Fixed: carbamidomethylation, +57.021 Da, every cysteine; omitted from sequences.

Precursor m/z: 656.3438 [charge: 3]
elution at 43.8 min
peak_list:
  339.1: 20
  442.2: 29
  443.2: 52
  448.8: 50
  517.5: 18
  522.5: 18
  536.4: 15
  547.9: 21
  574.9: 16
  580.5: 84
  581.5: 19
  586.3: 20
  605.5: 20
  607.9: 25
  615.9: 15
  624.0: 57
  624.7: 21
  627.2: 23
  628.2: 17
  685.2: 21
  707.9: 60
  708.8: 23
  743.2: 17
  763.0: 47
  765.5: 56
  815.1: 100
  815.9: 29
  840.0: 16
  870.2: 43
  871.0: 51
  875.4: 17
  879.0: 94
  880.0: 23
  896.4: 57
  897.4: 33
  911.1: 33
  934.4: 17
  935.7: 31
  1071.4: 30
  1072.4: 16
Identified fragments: y5 (443.2) | y7 (685.2) | y9 (896.4) | y9^2 (448.8) | y10^2 (517.5) | y13^2 (707.9) | y14^2 (765.5) | y15^2 (815.1) | y16^2 (879.0) | y16^3 (586.3) | y17^2 (935.7) | y17^3 (624.0) | b3 (339.1) | b8 (934.4) | b9 (1071.4) | b9^2 (536.4) | b13^2 (763.0) | b15^2 (840.0) | b16^2 (875.4) | b17^2 (911.1) | b17^3 (607.9) | y9+i (897.4) | b9+i (1072.4)
Possible peptides:
  PLQVDHLMHPNIEPGAAK	confident
PTMs: none; Elemental formula: C87H139N25O25S; Theoretical neutral mass: 1966.0095 Da; Bonds covered: 12 of 17; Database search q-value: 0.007; Observed mass: 1966.010 Da; Order not fixed by the main ion series: H6-M8, P10-N11, I12-E13, P14-G15

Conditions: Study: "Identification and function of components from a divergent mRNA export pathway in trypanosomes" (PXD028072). The sample analysed here came from Trypanosoma cruzi Dm28c. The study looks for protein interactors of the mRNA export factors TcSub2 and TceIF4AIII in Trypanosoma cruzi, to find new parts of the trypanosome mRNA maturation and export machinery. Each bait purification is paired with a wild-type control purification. Affinity-purified proteins were run into 4–12% NuPAGE gel, silver-stained, excised and digested in-gel with trypsin; peptides were analysed by nano LC-MS/MS on C18 with an Orbitrap (data-dependent CID). The protease here was trypsin. The instrument used was LTQ Orbitrap XL ETD. MS2 resolution: low (0.5 m/z tolerance).